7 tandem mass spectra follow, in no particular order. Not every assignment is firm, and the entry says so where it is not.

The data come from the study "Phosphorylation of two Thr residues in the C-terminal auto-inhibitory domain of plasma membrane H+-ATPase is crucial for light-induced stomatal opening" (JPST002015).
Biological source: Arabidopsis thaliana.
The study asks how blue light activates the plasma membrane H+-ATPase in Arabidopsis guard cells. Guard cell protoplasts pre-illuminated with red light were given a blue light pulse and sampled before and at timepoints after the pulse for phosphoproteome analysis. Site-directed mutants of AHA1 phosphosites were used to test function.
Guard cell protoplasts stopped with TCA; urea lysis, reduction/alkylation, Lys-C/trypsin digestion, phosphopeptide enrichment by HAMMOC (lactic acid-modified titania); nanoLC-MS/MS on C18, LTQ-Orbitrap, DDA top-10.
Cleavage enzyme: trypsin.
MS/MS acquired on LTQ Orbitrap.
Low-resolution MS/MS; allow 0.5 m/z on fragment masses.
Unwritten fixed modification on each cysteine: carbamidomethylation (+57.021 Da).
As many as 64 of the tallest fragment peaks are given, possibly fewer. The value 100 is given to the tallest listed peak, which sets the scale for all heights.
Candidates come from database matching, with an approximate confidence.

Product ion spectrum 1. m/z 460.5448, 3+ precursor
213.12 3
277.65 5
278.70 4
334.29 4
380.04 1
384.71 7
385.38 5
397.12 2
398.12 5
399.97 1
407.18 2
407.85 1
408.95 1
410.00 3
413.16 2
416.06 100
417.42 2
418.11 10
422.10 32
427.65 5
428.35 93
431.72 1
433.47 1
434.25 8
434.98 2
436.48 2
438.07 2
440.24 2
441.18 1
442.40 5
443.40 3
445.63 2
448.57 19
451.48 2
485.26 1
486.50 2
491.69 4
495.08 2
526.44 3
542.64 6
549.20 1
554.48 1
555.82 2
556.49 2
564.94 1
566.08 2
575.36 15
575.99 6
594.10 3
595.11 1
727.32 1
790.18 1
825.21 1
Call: ETS[Phospho]DVTIIEHR (fairly confident, 85%); alternatively other (doubtful, 15%)
Molecular formula: C54H91N16O24P; Share of listed intensity explained: 36%
Marked peaks:
213.12,b2-H2O
277.65,y4++
334.29,y5++
384.71,y6++
398.12,b3
428.35,p-H3PO4+++
434.25,y7++
491.69,y8++
575.36,y9++

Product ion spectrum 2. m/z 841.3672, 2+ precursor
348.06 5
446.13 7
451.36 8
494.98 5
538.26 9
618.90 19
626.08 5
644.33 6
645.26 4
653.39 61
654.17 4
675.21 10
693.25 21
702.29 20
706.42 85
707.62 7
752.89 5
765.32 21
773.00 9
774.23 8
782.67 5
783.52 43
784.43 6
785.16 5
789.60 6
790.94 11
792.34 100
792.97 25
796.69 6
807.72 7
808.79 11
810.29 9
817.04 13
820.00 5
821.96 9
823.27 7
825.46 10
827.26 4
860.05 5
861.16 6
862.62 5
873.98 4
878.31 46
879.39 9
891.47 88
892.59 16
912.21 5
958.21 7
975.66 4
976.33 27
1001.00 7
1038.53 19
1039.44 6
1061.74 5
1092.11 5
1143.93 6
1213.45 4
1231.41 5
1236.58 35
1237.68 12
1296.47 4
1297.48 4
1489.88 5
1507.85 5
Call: DYS[Phospho]PTFGQPASYLR (confident, 99%)
Molecular formula: C73H105N18O26P; Share of listed intensity explained: 66%
Marked peaks:
348.06,b3-H3PO4
446.13,b3
451.36,y3
538.26,y4
618.90,y11++
626.08,b5-H2O
644.33,b5
653.39,y12-H3PO4++
693.25,b6-H3PO4
702.29,y12++
706.42,y6
792.34,p-H3PO4++
878.31,b8-H3PO4
879.39,b8-H3PO4 M+1
891.47,y8
892.59,y8 M+1
976.33,b8
1038.53,y9
1039.44,y9 M+1
1213.45,b11-H2O
1231.41,b11
1236.58,y11
1237.68,y11 M+1
1296.47,b12-H3PO4
1297.48,b12-H3PO4 M+1

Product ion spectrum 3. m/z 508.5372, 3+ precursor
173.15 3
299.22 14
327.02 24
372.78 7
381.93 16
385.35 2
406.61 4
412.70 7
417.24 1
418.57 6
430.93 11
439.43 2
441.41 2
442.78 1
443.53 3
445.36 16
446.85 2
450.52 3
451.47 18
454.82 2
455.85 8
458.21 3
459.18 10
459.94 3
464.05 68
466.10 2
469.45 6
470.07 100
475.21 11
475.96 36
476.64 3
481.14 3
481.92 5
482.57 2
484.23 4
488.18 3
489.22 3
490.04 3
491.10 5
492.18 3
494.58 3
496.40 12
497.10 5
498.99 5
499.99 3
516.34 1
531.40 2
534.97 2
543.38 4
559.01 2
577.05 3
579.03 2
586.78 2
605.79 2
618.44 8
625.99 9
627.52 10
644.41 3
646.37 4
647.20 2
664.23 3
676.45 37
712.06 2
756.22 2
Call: TATM[Oxidation]QDSS[Phospho]FHFR (tentative, 50%); alternatively TATM[Oxidation]QDS[Phospho]SFHFR (tentative, 45%)
The peaks do not settle the modification site.
Marked peaks, assuming the first:
173.15,b2
381.93,y6-H3PO4++
430.93,y6++
451.47,y10+++
459.18,y3
475.21,y11+++
475.96,p-H3PO4+++
484.23,b9-H3PO4++
488.18,y7++
625.99,y9++
627.52,y10-H3PO4++
664.23,b6
676.45,y10++

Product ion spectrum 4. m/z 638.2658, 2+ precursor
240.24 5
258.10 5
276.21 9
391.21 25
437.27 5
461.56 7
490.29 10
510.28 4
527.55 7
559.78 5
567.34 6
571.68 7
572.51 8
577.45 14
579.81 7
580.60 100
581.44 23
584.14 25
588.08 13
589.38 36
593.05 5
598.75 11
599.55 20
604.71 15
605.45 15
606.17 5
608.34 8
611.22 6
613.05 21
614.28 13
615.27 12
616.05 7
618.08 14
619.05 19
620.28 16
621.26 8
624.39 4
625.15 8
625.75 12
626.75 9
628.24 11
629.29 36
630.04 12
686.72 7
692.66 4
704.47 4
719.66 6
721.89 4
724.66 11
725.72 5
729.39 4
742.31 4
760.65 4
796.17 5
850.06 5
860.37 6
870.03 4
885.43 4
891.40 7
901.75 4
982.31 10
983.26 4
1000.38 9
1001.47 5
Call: QQQS[Phospho]FSVDEK (fairly confident, 95%)
Molecular formula: C50H79N14O23P; Share of listed intensity explained: 25%
Marked peaks:
240.24,b2-NH3
258.10,y2-H2O
276.21,y2
391.21,y3
490.29,y4
510.28,y8++
577.45,y5
589.38,p-H3PO4++
629.29,p-H2O++
885.43,b7
891.40,y7
982.31,b8-H2O
983.26,b8-H2O M+1
1000.38,b8

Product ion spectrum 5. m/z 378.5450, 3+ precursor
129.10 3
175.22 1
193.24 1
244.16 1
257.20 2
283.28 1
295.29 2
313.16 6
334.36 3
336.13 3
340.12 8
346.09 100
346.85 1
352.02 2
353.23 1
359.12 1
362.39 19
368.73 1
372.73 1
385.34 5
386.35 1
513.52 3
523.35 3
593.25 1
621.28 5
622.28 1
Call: no reliable match

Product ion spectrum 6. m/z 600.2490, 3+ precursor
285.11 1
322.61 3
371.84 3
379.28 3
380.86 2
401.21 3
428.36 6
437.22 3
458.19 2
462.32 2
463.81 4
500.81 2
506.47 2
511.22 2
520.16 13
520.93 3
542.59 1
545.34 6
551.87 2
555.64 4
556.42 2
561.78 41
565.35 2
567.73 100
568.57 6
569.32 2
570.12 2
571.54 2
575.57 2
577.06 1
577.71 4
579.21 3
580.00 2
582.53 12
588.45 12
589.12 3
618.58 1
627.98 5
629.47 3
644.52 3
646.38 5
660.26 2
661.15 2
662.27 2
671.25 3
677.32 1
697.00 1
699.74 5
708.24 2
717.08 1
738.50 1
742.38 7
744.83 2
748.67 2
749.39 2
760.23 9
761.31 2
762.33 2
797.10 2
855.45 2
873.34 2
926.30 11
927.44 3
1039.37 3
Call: FHFSDYEINTSGSS[Phospho]K (tentative, 60%); alternatively FHFSDYEINTSGS[Phospho]SK (tentative, 40%)
The peaks do not settle the modification site.
Marked peaks, assuming the first:
401.21,y3
437.22,y8++
458.19,y4
463.81,b7++
520.16,b8++
545.34,y5
567.73,p-H3PO4+++
627.98,b10++
646.38,y6
671.25,b11++
760.23,y7
761.31,y7 M+1
926.30,b7
927.44,b7 M+1
1039.37,b8

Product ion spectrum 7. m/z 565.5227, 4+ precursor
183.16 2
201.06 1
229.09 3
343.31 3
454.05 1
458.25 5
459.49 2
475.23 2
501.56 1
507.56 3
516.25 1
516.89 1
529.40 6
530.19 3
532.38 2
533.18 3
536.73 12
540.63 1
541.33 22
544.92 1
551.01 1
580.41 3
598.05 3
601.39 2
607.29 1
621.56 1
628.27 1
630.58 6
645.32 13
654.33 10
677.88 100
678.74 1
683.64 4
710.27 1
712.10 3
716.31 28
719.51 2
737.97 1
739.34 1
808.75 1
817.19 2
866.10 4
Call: LDAARPTT[Phospho]PRPPS[Phospho]PLADAPR (tentative, 60%); alternatively LDAARPT[Phospho]TPRPPS[Phospho]PLADAPR (tentative, 40%)
The peaks do not settle the modification site.
Marked peaks, assuming the first:
229.09,b2
343.31,y3
458.25,y4
529.40,y5
541.33,p-H3PO4++++
645.32,y18-H3PO4+++
654.33,y17+++
683.64,y19-H3PO4+++
712.10,b13-H3PO4++
716.31,y19+++
866.10,b15++